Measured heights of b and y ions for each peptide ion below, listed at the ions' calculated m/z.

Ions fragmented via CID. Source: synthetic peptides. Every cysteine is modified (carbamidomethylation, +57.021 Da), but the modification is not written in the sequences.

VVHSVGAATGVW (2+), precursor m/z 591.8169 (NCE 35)
205.097	22	y1
304.166	4	y2
361.187	4	y3
440.238	16	b10++
462.235	12	y4
489.772	43	b11++
492.749	2	y10++
522.303	4	b5
533.272	10	y5
542.283	1	y11++
579.325	4	b6
650.362	11	b7
661.330	4	y7
721.399	15	b8
760.399	1	y8
822.447	12	b9
847.431	1	y9
879.468	18	b10
978.537	100	b11
984.490	1	y10

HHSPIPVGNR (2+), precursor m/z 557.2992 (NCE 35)
275.125	49	b2
346.183	1	y3
362.157	7	b3
488.770	50	y9++
542.305	9	y5
572.294	3	b5
752.441	62	y7
768.415	1	b7
839.473	100	y8
976.532	3	y9

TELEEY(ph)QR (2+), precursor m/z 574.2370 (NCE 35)
175.119	1	y1
231.098	48	b2
303.178	7	y2
344.182	22	b3
402.650	1	y5++
459.192	64	y6++
473.224	16	b4
523.713	3	y7++
546.207	29	y3
602.267	7	b5
675.250	50	y4
804.292	28	y5
845.296	3	b6
917.376	100	y6
973.355	3	b7

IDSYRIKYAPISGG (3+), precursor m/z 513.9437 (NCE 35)
220.093	21	y3
229.118	4	b2
430.230	9	y5
438.751	2	b7++
555.801	12	b9++
604.327	4	b10++
635.315	1	b5
656.356	17	y12++
660.869	100	b11++
704.385	90	b12++
713.870	9	y13++
732.896	20	b13++
748.399	4	b6

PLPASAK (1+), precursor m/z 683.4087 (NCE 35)
211.144	1	b2
305.182	5	y3
308.197	1	b3
376.219	2	y4
379.234	6	b4
466.266	7	b5
473.272	100	y5
537.303	12	b6
586.356	4	y6

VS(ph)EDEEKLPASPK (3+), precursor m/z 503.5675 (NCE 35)
147.113	2	y1
201.621	3	y4++
244.166	34	y2
250.147	44	y5++
267.074	7	b2
306.689	15	y6++
331.198	18	y3
370.737	20	y7++
396.117	4	b3
402.235	18	y4
435.258	100	y8++
449.165	10	b7++
499.287	23	y5
511.144	6	b4
554.234	9	b9++
557.293	32	y10++
589.753	27	b10++
612.372	43	y6
621.814	54	y11++
633.268	4	b11++
640.186	18	b5
681.795	10	b12++
705.313	81	y12++
740.466	4	y7
769.229	4	b6
869.509	2	y8
897.324	22	b7
1010.408	2	b8

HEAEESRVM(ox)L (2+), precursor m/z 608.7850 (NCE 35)
267.109	48	b2
279.137	4	y2
338.146	7	b3
378.206	5	y3
420.186	3	b7++
467.188	11	b4
469.720	3	b8++
534.307	5	y4
540.255	1	y9++
543.238	27	b9++
596.231	16	b5
621.339	19	y5
683.263	2	b6
750.381	18	y6
839.364	3	b7
879.424	22	y7
938.433	5	b8
950.461	100	y8
1079.504	28	y9

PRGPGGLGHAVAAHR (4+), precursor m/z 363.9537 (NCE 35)
127.584	2	b2++
156.095	6	b3++
175.119	13	y1
185.112	2	y5+++
192.111	4	y3++
227.630	10	y4++
233.132	10	b5++
254.161	20	b2
261.643	9	b6++
273.484	13	y8+++
277.164	57	y5++
300.831	62	b10+++
311.183	14	b3
312.178	36	y2
318.185	7	b7++
330.186	13	y10+++
333.854	48	b11+++
346.696	11	b8++
349.193	9	y11+++
357.533	4	b12+++
381.212	18	y7++
383.215	26	y3
408.235	5	b4
409.723	63	y8++
415.225	91	b9++
426.899	15	b14+++
450.744	55	b10++
452.585	15	y14+++
454.252	100	y4
465.257	9	b5
466.265	10	y9++
494.775	23	y10++
500.278	19	b11++
522.278	14	b6
523.286	23	y11++
535.796	12	b12++
553.320	27	y5
571.315	9	b13++
571.812	10	y12++
624.358	11	y6
635.362	4	b7
692.384	5	b8